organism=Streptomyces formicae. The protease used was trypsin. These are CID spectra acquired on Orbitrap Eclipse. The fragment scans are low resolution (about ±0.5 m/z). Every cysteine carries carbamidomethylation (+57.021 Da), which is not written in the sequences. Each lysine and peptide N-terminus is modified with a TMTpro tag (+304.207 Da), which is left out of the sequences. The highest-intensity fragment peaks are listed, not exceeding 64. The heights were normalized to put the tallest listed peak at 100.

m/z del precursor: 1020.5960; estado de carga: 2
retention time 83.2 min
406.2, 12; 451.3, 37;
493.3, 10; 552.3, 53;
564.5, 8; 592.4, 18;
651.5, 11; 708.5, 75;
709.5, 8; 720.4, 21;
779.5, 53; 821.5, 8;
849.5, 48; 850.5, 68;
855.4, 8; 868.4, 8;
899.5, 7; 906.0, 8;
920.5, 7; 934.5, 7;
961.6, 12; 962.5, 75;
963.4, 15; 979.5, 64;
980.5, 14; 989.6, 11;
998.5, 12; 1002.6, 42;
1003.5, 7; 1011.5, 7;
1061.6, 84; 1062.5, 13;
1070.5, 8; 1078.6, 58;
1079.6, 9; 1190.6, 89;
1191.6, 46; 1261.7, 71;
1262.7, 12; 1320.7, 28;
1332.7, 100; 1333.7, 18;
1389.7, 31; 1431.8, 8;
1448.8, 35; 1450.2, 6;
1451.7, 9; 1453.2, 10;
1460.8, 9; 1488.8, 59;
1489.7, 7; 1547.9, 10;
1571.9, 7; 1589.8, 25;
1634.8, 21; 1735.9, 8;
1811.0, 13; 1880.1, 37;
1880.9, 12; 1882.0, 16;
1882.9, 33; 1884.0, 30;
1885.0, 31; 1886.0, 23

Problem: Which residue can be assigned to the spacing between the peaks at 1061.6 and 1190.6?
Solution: Measured gap 129.0 versus residue mass 129.0: a match to glutamate (E).

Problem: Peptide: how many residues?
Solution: 14 residues in total.

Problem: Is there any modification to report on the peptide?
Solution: Modifications to report: none.

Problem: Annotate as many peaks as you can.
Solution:
y1 +K: 451.3
y2 +T: 552.3
y3 +V: 651.5
y4 +G: 708.5
y5 +A: 779.5
y6 +A: 850.5
y7 +E: 979.5
y8 +V: 1078.6
y10 +EI: 1320.7
y11 +Q: 1448.8
y12 +V: 1547.9
y13 +S: 1634.8
b1 +T: 406.2
b2 +S: 493.3
b3 +V: 592.4
b4 +Q: 720.4
b5 +E: 849.5
b6 +I: 962.5
b7 +V: 1061.6
b8 +E: 1190.6
b9 +A: 1261.7
b10 +A: 1332.7
b11 +G: 1389.7
b12 +V: 1488.8
b13 +T: 1589.8
y7-H2O: 961.6
y11-NH3: 1431.8
b13-H2O: 1571.9
a3: 564.5
a5: 821.5
a6: 934.5
a12: 1460.8
parent-H2O^2: 1011.5
y4 M+1: 709.5
b6 M+1: 963.4
y7 M+1: 980.5
b7 M+1: 1062.5
y8 M+1: 1079.6
b9 M+1: 1262.7
b10 M+1: 1333.7
b12 M+1: 1489.7

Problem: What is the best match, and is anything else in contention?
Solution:
1. TSVQEIVEAAGVTK: 0.99

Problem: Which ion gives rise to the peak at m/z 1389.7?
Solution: The peak at m/z 1389.7 is the ion b11, which here means the first 11 residues (TSVQEIVEAAG), charge 1+.

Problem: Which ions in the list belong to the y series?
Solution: y1, y2, y3, y4, y5, y6, y7, y8, y10, y11, y12 and y13.

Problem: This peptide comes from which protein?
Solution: Transcriptional regulator, TetR family (KY5_1550c, A0A291Q4V8), residues 32 to 45; number of other genes with the same peptide: 1.